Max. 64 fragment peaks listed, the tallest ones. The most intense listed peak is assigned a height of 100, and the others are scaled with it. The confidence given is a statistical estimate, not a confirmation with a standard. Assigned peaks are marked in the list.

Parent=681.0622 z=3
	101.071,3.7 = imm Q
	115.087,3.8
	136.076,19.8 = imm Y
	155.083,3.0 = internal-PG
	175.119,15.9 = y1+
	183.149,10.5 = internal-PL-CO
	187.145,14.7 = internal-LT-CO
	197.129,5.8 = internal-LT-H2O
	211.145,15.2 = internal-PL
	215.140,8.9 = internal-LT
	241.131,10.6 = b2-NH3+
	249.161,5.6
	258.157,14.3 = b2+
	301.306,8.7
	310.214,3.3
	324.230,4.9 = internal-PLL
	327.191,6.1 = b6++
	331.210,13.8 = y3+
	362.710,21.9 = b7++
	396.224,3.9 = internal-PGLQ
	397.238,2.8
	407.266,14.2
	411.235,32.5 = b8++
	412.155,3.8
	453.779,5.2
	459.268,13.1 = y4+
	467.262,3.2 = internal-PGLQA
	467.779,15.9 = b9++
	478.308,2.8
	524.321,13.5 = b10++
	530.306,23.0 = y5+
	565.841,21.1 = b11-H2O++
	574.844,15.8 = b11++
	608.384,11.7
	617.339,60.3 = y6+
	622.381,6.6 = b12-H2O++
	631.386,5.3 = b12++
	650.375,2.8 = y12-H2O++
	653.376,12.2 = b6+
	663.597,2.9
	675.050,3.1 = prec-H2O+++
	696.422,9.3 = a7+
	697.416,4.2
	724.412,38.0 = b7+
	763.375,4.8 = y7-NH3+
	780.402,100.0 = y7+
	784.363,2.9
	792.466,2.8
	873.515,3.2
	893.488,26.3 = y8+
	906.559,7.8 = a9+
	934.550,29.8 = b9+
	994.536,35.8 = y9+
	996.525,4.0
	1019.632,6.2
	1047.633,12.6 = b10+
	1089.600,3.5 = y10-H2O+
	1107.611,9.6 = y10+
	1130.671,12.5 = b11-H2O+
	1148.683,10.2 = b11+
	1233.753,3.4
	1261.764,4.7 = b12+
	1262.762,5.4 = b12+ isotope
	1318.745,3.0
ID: TRPGLQAPLLTLYSAQGVR (high, 99%)
Chemical formula: C91H153N27O26; Theoretical neutral mass: 2040.1480 Da; Precursor mass error: +8.2 ppm; Explained intensity: 88%; Bond coverage: 13 of 18; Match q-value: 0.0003; Source protein: Collagen alpha-2(XI) chain (COL11A2, P13942); Organism: Homo sapiens

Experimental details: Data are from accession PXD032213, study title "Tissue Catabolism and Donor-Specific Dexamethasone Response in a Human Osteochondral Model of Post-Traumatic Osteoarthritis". Sample species: Homo sapiens. Conditions of this sample: material: articular cartilage; clinical group: normal (Collins grade 0-1); treatment: no treatment; time: 21 days culture; medium: low-glucose phenol red-free DMEM. The enzyme used for digestion was trypsin. Note that the data were acquired on Q Exactive HF-X with HCD fragmentation.